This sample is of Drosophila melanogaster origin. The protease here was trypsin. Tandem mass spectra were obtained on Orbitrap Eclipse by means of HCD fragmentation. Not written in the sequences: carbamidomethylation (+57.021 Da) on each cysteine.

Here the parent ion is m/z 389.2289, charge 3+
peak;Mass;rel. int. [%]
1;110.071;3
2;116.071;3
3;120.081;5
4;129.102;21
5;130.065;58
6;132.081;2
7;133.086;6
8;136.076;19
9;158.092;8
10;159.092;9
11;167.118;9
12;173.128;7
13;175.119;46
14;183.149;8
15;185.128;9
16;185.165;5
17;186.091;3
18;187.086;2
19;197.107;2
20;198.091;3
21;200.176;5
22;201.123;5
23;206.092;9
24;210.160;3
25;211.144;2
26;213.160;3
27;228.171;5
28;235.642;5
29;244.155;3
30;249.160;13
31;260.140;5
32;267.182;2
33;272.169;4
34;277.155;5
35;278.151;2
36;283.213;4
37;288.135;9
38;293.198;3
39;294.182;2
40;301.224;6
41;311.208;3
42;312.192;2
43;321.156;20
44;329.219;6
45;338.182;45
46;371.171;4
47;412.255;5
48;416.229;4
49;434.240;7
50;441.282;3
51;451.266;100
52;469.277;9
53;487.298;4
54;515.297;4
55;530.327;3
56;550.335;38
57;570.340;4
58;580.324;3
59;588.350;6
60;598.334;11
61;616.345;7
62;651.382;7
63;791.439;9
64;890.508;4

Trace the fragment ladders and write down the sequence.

A precursor at m/z 389.2289 with charge 3+ means a neutral mass of 1164.665 Da.

The y series goes from the C-terminus, and its starting value is water plus a proton (19.018):
y1 175.119: +156.101 = R
y2 338.182: +163.063 = Y
y3 451.266: +113.084 = L/I
y4 550.335: +99.069 = V
y5 651.382: +101.047 = T
The gap from the last y ion to the whole peptide (MH+) is 514.29, which corresponds to an unassigned stretch

We read the b series from the N-terminus, starting from a proton (1.007):
b2 228.171: +227.164 = a gap, perhaps K + V
b3 329.219: +101.048 = T
b4 515.297: +186.078 = W
b5 616.345: +101.048 = T

The steps fix <227.164>TWTVLYR, where a mass stands for residues that they leave open. Mass does not tell L from I, so L stands for either.

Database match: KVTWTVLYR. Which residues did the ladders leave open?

KV weighs 227.163, for the gap of 227.164.
Whole peptide: calculated 1164.666 Da, measured 1164.665.

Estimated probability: 0.99
Assigned peaks:
mz,ion
136.076,Y immonium
158.092,y1-NH3
159.092,W immonium
173.128,int. VT-CO
175.119,y1
185.165,int. VL-CO
200.176,a2
201.123,int. VT
210.160,b2-H2O
211.144,b2-NH3
213.160,int. VL
228.171,b2
249.160,int. LY-CO
260.140,int. TW-CO
277.155,int. LY
288.135,int. TW
301.224,a3
311.208,b3-H2O
312.192,b3-NH3
321.156,y2-NH3
329.219,b3
338.182,y2
434.240,y3-NH3
451.266,y3
515.297,b4
550.335,y4
588.350,a5
598.334,b5-H2O
616.345,b5
651.382,y5